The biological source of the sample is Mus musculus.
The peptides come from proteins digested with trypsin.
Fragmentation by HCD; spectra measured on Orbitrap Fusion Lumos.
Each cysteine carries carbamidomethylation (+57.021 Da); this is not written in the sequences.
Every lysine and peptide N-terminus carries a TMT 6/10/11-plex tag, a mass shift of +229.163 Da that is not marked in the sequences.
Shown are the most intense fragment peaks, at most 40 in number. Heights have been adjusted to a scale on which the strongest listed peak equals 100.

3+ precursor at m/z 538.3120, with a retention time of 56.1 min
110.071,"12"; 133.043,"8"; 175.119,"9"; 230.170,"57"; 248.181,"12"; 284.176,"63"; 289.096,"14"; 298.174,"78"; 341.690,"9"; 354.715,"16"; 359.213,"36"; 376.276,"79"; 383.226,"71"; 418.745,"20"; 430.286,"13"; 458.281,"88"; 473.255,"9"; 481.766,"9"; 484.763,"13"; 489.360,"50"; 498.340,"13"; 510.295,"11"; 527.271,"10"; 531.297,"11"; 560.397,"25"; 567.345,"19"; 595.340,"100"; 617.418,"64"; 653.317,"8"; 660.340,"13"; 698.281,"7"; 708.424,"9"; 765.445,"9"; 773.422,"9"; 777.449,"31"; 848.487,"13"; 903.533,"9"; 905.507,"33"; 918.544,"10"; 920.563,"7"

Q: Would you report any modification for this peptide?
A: The answer is no.

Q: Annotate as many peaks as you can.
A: 110.071 (Imm-H); 133.043 (Imm-C(cam)); 230.170 (cleaved tag); 289.096 (int(GAC)); 298.174 (b3++); 354.715 (b4++); 359.213 (b1+); 376.276 (y1+); 383.226 (b5++); 418.745 (b6++); 430.286 (a2+); 458.281 (b2+); 489.360 (y2+); 527.271 (b8++); 560.397 (y3+); 567.345 (a3+); 595.340 (b3+); 617.418 (y4+); 708.424 (b4+); 765.445 (b5+); 777.449 (y5+); 848.487 (y6+); 905.507 (y7+)

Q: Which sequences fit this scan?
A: EVHLGACGALK (confidence 99%)

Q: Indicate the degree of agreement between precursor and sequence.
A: Expected m/z 538.3130; deviation -1.9 ppm.

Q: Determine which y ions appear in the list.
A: y1, y2, y3, y4, y5, y6 and y7.